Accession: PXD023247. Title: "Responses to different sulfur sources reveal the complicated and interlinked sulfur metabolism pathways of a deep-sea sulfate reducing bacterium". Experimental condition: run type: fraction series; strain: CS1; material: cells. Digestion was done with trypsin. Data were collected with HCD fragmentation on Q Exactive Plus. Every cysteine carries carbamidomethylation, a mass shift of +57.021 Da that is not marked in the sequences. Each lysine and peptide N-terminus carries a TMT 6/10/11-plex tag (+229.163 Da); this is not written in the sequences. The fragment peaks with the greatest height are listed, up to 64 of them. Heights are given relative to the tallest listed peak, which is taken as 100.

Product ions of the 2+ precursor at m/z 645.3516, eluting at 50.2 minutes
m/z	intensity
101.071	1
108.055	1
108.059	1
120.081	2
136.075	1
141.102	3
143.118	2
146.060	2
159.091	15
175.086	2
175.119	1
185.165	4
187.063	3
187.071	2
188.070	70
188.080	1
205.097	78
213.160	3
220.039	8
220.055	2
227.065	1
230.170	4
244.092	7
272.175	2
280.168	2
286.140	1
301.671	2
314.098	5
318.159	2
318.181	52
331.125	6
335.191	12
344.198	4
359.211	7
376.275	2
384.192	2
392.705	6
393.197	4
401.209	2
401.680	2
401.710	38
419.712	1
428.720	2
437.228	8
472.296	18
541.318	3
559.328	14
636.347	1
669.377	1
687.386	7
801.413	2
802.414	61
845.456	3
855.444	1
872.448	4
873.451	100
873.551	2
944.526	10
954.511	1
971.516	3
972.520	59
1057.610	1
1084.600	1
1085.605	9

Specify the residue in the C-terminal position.
Tryptophan [W].

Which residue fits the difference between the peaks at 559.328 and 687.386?
A gap of 128.058 fits glutamine (Q), residue mass 128.059.

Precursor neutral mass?
Result 1288.689 Da; calc: (m/z − 1.00728) × 2.

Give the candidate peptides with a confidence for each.
1. ELSQDAVLW, 99%

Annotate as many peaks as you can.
[(873.45, "b6"), (205.10, "y1"), (802.41, "b5"), (972.52, "b7"), (318.18, "y2"), (472.30, "b2"), (159.09, "Imm-W"), (559.33, "b3"), (944.53, "a7"), (1085.61, "b8"), (244.09, "internal QD"), (359.21, "b1"), (687.39, "b4"), (331.13, "internal SQD"), (230.17, "whole tag"), (185.17, "internal VL-CO"), (845.46, "a6"), (541.32, "b3-H2O"), (213.16, "internal VL"), (187.07, "internal DA"), (669.38, "b4-H2O"), (286.14, "internal DAV"), (101.07, "Imm-Q"), (855.44, "b6-H2O"), (954.51, "b7-H2O"), (636.35, "prec-H2O^2+"), (1057.61, "a8")]

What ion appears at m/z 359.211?
mz=359.211; ion=b1; description=the first residue (E), charge 1+

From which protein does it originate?
DUF4198 domain-containing protein (DQK91_18590, A0A6P1ZCS2), residues 258 to 266.